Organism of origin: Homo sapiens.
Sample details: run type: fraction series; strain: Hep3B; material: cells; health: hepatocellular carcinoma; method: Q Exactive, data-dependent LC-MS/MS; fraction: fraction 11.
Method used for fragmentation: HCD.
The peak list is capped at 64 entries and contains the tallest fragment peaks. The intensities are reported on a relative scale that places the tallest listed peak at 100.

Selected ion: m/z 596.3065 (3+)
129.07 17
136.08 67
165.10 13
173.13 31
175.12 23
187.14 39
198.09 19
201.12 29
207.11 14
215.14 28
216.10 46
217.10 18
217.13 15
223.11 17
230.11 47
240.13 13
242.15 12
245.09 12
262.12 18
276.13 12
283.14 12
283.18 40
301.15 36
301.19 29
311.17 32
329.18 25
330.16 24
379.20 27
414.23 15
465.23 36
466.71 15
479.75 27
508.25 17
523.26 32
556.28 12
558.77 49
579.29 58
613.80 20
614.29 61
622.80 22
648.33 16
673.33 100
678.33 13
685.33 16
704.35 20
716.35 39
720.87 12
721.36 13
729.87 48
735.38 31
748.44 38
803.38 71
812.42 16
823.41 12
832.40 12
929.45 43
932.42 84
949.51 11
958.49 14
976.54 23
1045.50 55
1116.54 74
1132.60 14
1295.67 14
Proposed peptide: AGSLLTQALESHAEGFR, 99%
Modifications: none; Monoisotopic mass: 1785.9010 Da; Source protein: Mannosyl-oligosaccharide glucosidase (MOGS, Q13724); Location: 353-369; Neutral mass: 1785.898 Da; Order not shown by the fragments: A1-G2, G15-F16
Fragment matches: 175.12 = y1, 379.20 = y3, 508.25 = y4, 579.29 = y5, 716.35 = y6, 803.38 = y7, 932.42 = y8, 466.71 = y8(2+), 1045.50 = y9, 523.26 = y9(2+), 1116.54 = y10, 558.77 = y10(2+), 622.80 = y11(2+), 673.33 = y12(2+), 729.87 = y13(2+), 129.07 = b2, 216.10 = b3, 329.18 = b4, 613.80 = y11-18(2+), 614.29 = y11-17(2+), 720.87 = y13-18(2+), 721.36 = y13-17(2+), 198.09 = b3-18, 311.17 = b4-18, 301.19 = a4, 173.13 = internal SL-28, 187.14 = internal LT-28, 201.12 = internal SL, 215.14 = internal LT, 230.11 = internal TQ, 301.15 = internal TQA, 330.16 = internal LES